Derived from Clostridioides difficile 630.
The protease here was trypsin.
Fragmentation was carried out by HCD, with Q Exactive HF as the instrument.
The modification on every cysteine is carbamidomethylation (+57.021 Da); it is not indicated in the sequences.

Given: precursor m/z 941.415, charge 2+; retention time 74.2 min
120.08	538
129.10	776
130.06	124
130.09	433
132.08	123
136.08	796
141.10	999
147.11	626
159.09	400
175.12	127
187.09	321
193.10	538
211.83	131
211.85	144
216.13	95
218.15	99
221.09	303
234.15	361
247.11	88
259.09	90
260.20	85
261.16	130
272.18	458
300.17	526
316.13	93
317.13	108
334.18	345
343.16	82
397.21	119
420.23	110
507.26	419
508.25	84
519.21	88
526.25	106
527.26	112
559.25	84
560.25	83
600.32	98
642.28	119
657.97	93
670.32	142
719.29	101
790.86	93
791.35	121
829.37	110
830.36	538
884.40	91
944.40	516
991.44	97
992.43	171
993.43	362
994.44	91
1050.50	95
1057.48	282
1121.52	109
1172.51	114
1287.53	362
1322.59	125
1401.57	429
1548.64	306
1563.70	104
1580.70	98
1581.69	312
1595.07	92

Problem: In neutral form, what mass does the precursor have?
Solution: Computed: 1880.815 Da. Method: (m/z − 1.00728) × 2.

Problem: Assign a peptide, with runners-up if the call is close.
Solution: GYIFNDDLNCYSCIK
Probability: 99%
Close rivals: none in contention

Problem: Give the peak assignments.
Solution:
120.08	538 imm(F)
129.10	776 y1-H2O
130.06	124 n/a
130.09	433 y1-NH3
132.08	123 n/a
136.08	796 imm(Y)
141.10	999 n/a
147.11	626 y1
159.09	400 n/a
175.12	127 n/a
187.09	321 n/a
193.10	538 a2
211.83	131 n/a
211.85	144 n/a
216.13	95 n/a
218.15	99 n/a
221.09	303 b2
234.15	361 n/a
247.11	88 n/a
259.09	90 n/a
260.20	85 y2
261.16	130 internal IF
272.18	458 n/a
300.17	526 n/a
316.13	93 n/a
317.13	108 n/a
334.18	345 b3
343.16	82 internal DLN
397.21	119 n/a
420.23	110 y3
507.26	419 y4
508.25	84 n/a
519.21	88 n/a
526.25	106 n/a
527.26	112 n/a
559.25	84 n/a
560.25	83 n/a
600.32	98 n/a
642.28	119 n/a
657.97	93 n/a
670.32	142 y5
719.29	101 n/a
790.86	93 n/a
791.35	121 n/a
829.37	110 n/a
830.36	538 y6
884.40	91 n/a
944.40	516 y7
991.44	97 n/a
992.43	171 n/a
993.43	362 n/a
994.44	91 n/a
1050.50	95 n/a
1057.48	282 y8
1121.52	109 n/a
1172.51	114 y9
1287.53	362 y10
1322.59	125 n/a
1401.57	429 y11
1548.64	306 y12
1563.70	104 n/a
1580.70	98 n/a
1581.69	312 n/a
1595.07	92 n/a

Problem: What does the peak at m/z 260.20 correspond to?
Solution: The ion y2 accounts for m/z 260.20: the last 2 residues (IK), charge 1+.

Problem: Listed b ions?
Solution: b2 and b3.

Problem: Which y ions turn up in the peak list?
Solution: y1, y2, y3, y4, y5, y6, y7, y8, y9, y10, y11 and y12.